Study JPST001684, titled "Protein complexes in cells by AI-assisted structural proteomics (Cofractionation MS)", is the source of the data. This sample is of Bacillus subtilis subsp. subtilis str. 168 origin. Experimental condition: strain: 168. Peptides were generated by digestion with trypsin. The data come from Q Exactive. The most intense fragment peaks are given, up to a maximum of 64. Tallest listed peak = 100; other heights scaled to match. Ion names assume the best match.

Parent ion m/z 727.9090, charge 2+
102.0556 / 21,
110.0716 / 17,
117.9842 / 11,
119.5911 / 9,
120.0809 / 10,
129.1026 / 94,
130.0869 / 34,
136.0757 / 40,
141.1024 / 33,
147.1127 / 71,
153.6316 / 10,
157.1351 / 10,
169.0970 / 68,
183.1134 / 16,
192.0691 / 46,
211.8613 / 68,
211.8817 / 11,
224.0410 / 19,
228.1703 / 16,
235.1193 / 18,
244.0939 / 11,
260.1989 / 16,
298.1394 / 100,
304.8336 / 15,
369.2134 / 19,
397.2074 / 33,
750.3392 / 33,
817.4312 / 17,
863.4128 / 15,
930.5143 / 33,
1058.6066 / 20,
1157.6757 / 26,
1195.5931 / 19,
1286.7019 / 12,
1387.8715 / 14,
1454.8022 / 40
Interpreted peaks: 147.1127 is y1 +K; 260.1989 is y2 +L; 817.4312 is y7; 930.5143 is y8 +I; 1058.6066 is y9 +K; 1157.6757 is y10 +V; 169.0970 is b2 +PA; 298.1394 is b3 +E; 397.2074 is b4 +V; 129.1026 is y1-H2O; 130.0869 is y1-NH3; 141.1024 is a2; 369.2134 is a4; 1454.8022 is parent; 228.1703 is internal VK; 102.0556 is imm. E
Proposed peptide: PAEVKIDEELALK - confident, 99%
Modifications: none | Elemental formula: C65H111N15O22 | Calculated mass: 1453.8028 Da | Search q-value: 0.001 | Species: Bacillus subtilis